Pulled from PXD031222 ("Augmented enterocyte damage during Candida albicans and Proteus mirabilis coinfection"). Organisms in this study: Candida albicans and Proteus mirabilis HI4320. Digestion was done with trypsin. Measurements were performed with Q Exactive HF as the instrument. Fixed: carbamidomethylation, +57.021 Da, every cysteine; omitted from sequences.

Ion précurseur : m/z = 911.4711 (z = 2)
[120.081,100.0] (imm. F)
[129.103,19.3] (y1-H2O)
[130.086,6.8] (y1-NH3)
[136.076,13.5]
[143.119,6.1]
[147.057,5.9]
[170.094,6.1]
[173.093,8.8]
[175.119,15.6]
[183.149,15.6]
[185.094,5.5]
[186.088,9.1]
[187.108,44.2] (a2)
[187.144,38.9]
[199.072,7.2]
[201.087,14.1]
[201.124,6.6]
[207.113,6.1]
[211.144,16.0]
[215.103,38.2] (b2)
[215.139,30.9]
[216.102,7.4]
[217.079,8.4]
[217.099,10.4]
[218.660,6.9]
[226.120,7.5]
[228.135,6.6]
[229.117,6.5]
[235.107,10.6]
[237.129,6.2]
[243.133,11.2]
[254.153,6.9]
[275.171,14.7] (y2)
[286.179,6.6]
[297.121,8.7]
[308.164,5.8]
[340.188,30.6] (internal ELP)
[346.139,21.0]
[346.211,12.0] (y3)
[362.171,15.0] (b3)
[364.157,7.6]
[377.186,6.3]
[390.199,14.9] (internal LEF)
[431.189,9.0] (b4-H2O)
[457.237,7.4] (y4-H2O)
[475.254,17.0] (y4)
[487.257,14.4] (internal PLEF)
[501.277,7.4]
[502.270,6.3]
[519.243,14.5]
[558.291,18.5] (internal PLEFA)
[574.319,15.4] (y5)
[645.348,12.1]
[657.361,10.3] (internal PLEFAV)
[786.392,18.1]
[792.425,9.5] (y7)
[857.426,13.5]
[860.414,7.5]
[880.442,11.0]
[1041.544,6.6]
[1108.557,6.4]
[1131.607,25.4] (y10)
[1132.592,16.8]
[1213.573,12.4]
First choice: DVFSELPLEFAVEAQK, probability 99%
Calculated mass: 1820.9196 Da
Explained intensity: 47%
Protein: Component of cysteine desulfurase activator complex (sufB, B4EX50)
Organism: Proteus mirabilis
Neutral mass: 1820.928 Da
Order taken from the database: D1-V2, S4-L6, P7-E9, F10-A11, Q15-K16